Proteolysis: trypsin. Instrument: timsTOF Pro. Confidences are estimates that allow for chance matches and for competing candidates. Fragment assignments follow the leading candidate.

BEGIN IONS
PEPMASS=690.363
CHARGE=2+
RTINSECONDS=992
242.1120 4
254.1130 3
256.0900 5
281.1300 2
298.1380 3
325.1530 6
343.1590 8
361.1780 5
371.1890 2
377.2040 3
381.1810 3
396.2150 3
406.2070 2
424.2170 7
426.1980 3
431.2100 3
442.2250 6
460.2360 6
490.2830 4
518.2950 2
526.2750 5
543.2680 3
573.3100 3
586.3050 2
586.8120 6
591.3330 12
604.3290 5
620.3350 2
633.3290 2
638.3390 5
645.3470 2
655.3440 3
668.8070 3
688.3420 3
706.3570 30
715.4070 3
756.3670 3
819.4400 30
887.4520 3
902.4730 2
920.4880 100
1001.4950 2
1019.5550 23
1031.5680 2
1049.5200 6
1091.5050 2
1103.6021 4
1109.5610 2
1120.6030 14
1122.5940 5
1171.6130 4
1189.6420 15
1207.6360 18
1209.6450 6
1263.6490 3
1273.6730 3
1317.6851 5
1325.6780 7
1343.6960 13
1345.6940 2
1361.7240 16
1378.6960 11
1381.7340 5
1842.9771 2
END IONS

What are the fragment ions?
- y3, 377.2040
- y4, 490.2830
- y5, 591.3330
- y6, 706.3570
- y7, 819.4400
- y8, 920.4880
- y9, 1019.5550
- y10, 1120.6030
- y11, 1207.6360
- y11²⁺, 604.3290
- b5, 460.2360
- y6-H2O, 688.3420
- y8-H2O, 902.4730
- b3-H2O, 242.1120
- b4-H2O, 343.1590
- b5-H2O, 442.2250
- b6-H2O, 543.2680
- int. TLDT, 431.2100

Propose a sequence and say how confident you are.
ATSTVTLDTLTEK (prob. 99%)

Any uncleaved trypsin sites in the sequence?
None.

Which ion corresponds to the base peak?
The ion y8 accounts for m/z 920.4880: the last 8 residues (TLDTLTEK), charge 1+.